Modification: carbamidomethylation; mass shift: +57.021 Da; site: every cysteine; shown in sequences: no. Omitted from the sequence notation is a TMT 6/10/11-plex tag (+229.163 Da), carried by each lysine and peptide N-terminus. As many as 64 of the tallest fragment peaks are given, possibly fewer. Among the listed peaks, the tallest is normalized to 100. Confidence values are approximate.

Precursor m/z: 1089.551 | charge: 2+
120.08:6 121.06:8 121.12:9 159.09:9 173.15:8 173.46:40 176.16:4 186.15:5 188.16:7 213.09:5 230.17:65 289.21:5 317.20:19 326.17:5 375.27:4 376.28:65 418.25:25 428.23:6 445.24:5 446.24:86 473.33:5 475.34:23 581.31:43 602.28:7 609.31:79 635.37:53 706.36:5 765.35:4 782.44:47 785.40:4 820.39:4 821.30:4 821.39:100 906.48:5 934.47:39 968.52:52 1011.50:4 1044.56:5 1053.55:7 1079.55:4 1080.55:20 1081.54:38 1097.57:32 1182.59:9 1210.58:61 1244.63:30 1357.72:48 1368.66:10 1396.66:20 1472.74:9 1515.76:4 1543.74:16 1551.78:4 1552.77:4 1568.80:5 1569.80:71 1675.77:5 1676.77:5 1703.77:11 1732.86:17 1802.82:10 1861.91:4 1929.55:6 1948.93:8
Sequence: SEYPDLFEWFCVK
Confidence in the match: 0.99
Calculated monoisotopic mass: 2177.0909 Da; Matched intensity: 90%; Cleavages seen: 12 of 12; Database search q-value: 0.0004; Source protein: Protein disulfide isomerase CRELD2 (CRELD2, Q6UXH1); Protein positions: 110-122; Neutral mass: 2177.087 Da; Order not fixed by the main ion series: none
Annotation: 120.08 -> imm. F | 159.09 -> imm. W | 213.09 -> internal-PD | 230.17 -> whole tag | 289.21 -> a1 | 317.20 -> b1 | 326.17 -> internal-PDL | 376.28 -> y1 | 418.25 -> a2 | 428.23 -> b2-H2O | 446.24 -> b2 | 475.34 -> y2 | 581.31 -> a3 | 602.28 -> internal-PDLFE | 609.31 -> b3 | 635.37 -> y3 | 706.36 -> b4 | 782.44 -> y4 | 785.40 -> y10++ | 821.39 -> b5 | 906.48 -> a6 | 934.47 -> b6 | 968.52 -> y5 | 1053.55 -> a7 | 1079.55 -> y6-H2O | 1080.55 -> parent-H2O++ | 1081.54 -> b7 | 1097.57 -> y6 | 1182.59 -> a8 | 1210.58 -> b8 | 1244.63 -> y7 | 1357.72 -> y8 | 1368.66 -> a9 | 1396.66 -> b9 | 1472.74 -> y9 | 1543.74 -> b10 | 1551.78 -> y10-H2O | 1552.77 -> y10-NH3 | 1569.80 -> y10 | 1675.77 -> a11 | 1676.77 -> a11 M+1 | 1703.77 -> b11 | 1732.86 -> y11 | 1802.82 -> b12 | 1861.91 -> y12

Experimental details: The biological material was derived from Homo sapiens. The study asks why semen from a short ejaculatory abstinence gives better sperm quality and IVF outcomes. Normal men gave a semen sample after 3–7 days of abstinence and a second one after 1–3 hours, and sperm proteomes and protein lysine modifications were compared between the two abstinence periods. Conditions of this sample: material: sperm from semen; clinical group: normal. The sample was digested using trypsin. Spectra were recorded on Orbitrap Fusion using HCD fragmentation.